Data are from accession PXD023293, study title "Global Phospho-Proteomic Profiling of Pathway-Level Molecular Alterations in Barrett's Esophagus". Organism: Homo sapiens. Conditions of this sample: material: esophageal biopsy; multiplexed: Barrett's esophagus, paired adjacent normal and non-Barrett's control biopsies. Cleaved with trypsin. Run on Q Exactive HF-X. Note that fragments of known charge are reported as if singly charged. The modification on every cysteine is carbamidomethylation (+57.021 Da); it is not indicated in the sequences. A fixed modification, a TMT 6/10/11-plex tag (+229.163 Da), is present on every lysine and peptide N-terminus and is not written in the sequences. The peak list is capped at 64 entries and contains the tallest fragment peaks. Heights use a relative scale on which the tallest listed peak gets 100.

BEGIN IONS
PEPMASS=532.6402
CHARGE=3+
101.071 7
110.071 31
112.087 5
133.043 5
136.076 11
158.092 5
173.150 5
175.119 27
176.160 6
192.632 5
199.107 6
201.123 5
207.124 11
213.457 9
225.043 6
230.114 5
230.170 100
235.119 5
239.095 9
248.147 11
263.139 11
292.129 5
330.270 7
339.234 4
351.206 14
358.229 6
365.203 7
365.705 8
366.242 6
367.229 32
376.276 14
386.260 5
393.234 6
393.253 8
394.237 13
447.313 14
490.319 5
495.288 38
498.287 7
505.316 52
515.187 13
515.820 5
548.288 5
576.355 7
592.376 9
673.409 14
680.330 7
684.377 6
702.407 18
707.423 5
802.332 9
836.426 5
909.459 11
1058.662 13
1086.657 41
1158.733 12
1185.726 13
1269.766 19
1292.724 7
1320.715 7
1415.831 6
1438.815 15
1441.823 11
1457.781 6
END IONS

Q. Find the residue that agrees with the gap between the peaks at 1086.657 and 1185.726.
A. The difference is 99.069, which corresponds to valine (V), residue mass 99.068.

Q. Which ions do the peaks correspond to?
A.
b1 367.229
b2 495.288
b2++ 248.147
b4++ 365.203
b5 1086.657
b6 1185.726
y2-H2O 292.129
a1 339.234
a5 1058.662
internal-PHK 592.376
immonium Q 101.071
immonium H 110.071
immonium Y 136.076
intact tag 230.170

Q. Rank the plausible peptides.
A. HQPHKVTQY
Probability: 90%

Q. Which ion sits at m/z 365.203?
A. That's b4++ at m/z 365.203, in other words the first 4 residues (HQPH), charge 2+.

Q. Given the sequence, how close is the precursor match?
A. By calculation the m/z is 532.6401, which means an error of +0.1 ppm.

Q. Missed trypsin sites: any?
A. The count is 1, after K5.